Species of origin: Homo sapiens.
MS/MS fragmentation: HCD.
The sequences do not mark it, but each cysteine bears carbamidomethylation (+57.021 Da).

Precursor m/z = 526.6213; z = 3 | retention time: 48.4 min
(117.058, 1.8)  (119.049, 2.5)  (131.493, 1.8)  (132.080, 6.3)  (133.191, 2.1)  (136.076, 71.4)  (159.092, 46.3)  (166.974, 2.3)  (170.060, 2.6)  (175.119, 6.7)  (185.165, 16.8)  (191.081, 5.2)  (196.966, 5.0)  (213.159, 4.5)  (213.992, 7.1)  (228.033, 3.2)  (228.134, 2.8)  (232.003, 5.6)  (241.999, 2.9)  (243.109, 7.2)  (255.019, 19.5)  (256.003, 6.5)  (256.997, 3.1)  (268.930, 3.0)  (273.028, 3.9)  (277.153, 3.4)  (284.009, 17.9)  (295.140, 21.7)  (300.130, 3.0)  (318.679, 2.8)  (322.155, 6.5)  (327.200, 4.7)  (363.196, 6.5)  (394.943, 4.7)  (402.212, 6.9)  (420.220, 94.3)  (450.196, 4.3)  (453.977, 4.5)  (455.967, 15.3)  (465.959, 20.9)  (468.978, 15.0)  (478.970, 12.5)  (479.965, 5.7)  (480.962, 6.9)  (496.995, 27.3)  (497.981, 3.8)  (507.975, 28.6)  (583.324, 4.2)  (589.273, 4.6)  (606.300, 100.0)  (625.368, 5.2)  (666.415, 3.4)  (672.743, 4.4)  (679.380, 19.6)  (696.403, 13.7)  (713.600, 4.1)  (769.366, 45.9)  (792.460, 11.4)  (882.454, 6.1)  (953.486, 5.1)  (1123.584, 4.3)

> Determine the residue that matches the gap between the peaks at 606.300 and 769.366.
Subtraction gives 163.066, which matches the residue mass of tyrosine (Y) (163.063).

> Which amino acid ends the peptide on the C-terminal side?
R, that is, arginine.

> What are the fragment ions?
136.08  immonium Y
159.09  immonium W
175.12  y1
185.17  a2
213.16  b2
228.13  IN internal
243.11  NQ internal
277.15  LY internal
295.14  y5-NH3^2+
300.13  NQG internal
327.20  b3
363.20  y3
402.21  y4-H2O
420.22  y4
589.27  y5-NH3
606.30  y5
625.37  b6
679.38  b7-NH3
696.40  b7
769.37  y6
792.46  b8-NH3
882.45  y7
953.49  y8
1123.58  y10

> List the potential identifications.
VINQGLALYWGTSR
Probability correct: 0.99